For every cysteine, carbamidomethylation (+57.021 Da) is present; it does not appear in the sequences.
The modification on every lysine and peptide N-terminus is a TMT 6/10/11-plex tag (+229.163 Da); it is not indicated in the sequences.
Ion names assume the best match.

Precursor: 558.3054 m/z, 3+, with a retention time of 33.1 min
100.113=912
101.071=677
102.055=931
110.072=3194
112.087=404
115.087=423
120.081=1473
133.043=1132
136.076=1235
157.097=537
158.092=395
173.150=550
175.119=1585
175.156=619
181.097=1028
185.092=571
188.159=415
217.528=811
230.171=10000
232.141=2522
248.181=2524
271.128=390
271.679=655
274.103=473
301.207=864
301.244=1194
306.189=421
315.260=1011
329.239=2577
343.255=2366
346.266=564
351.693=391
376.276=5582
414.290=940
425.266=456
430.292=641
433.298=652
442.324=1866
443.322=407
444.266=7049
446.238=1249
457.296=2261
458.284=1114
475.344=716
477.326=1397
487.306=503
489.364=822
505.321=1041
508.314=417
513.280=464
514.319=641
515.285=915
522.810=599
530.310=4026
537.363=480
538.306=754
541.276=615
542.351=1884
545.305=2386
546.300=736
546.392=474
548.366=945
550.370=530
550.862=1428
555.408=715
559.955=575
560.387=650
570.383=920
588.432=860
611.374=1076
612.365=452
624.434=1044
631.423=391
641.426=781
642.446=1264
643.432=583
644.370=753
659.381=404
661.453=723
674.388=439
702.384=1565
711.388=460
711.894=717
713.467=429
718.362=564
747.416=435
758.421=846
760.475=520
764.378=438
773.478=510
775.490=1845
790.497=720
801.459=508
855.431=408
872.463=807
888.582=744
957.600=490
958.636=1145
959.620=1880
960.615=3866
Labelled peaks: 175.12 y1, 232.14 y2, 446.24 y4, 545.31 y5, 644.37 y6, 758.42 y7, 872.46 y8, 301.21 b1, 414.29 b2, 542.35 b3, 702.38 b4, 801.46 b5, 158.09 y1-NH3, 855.43 y8-NH3, 674.39 a4, 101.07 Imm-Q, 112.09 Imm-R-NH3, 133.04 Imm-C(cam), 230.17 tag ion
Shortlist:
#1 AIQCVNNVVVDGR, probability 90%
PTMs: only the fixed ones
Molecular formula: C67[13C]4H122N21[15N]O22S
Error: +0.9 ppm
Bonds covered: 11 of 12
Precursor neutral mass: 1671.894 Da
Order not fixed by the main ion series: V10-D11

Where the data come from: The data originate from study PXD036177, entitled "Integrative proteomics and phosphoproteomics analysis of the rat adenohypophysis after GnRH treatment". Sample: Rattus norvegicus. Enzyme used for proteolysis: trypsin. Precursors were fragmented using HCD; instrument: Q Exactive HF.